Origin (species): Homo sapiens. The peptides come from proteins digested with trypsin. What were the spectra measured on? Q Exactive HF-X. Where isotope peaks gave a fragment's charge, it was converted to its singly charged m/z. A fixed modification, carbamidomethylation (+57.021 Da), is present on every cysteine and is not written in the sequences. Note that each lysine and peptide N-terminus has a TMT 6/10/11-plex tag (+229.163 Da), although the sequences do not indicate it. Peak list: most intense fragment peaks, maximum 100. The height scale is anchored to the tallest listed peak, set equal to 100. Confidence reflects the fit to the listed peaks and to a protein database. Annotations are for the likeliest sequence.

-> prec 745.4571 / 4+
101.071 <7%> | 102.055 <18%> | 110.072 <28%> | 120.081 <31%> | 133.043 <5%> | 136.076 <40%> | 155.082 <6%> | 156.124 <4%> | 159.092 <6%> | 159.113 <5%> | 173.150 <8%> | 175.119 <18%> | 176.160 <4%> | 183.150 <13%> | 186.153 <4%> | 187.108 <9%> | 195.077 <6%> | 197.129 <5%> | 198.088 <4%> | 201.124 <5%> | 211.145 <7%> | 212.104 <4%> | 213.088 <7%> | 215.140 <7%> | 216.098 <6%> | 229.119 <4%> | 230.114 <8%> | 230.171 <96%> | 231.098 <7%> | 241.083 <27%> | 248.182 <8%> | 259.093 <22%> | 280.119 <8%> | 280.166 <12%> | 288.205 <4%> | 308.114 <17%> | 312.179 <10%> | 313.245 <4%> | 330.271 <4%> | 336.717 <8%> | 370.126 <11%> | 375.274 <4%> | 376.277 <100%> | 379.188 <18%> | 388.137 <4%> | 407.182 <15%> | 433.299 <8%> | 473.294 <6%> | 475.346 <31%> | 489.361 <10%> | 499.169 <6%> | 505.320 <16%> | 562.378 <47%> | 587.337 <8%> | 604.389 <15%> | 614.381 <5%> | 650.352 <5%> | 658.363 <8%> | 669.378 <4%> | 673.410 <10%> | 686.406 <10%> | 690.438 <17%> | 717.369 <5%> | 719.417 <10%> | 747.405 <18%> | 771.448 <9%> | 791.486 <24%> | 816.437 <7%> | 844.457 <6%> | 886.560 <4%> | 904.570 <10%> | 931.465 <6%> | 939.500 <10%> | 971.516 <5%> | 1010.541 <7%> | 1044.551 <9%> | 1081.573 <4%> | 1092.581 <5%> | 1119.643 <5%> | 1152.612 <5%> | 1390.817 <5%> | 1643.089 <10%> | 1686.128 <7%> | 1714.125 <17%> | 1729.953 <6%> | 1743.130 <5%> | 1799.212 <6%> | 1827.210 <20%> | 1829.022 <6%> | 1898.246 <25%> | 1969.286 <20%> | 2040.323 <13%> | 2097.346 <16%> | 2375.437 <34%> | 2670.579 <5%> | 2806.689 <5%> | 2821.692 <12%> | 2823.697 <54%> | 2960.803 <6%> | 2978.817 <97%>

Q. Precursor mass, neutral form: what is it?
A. From (m/z − 1.00728) × 4 we get 2977.799 Da.

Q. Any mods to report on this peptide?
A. No modification to report.

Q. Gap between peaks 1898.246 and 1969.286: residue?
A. The residue mass of alanine (A) is 71.037, which matches the gap of 71.040.

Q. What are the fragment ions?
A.
- 376.28: y_1
- 2978.82: parent
- 230.17: cleaved tag
- 136.08: Y immonium
- 2375.44: b_18
- 1898.25: b_13
- 1969.29: b_14
- 1827.21: b_12
- 102.06: E immonium
- 1714.13: b_11
- 505.32: y_2
- 2097.35: b_16
- 604.39: y_3
- 2040.32: b_15
- 673.41: b_5
- 719.42: y_4
- 939.50: y_6
- 1643.09: b_10
- 1010.54: y_7
- 1686.13: a_11
- 1799.21: a_12
- 473.29: b_3
- 1152.61: y_9
- 1081.57: y_8

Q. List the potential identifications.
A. {"SGVSLAALKKALAAAGYDVEK": 0.99}